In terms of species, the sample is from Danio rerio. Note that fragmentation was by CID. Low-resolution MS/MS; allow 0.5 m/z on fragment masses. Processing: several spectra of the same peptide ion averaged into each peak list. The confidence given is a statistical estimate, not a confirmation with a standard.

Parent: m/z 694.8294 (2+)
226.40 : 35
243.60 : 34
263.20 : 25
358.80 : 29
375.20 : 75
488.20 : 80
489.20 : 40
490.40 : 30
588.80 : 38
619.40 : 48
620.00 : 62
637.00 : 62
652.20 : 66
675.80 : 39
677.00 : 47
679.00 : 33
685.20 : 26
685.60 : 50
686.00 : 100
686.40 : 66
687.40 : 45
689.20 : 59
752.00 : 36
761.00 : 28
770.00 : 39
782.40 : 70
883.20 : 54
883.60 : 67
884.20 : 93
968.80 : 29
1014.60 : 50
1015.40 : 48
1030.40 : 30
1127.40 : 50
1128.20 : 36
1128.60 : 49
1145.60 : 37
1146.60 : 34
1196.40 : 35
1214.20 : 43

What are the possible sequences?
DQDFTYMILSR
P(correct): 0.99

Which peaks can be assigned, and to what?
358.80 → b3
375.20 → y3
488.20 → y4
619.40 → y5
686.00 → p-H2O^2+
782.40 → y6
883.60 → y7
1030.40 → y8
1127.40 → b9
1145.60 → y9
1146.60 → y9 isotope

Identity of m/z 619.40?
m/z 619.40 represents y5, namely the last 5 residues (MILSR), charge 1+.

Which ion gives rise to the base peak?
The peak at m/z 686.00 is p-H2O^2+: the whole peptide after loss of water.

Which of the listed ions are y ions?
y3, y4, y5, y6, y7, y8 and y9.

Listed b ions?
b3 and b9.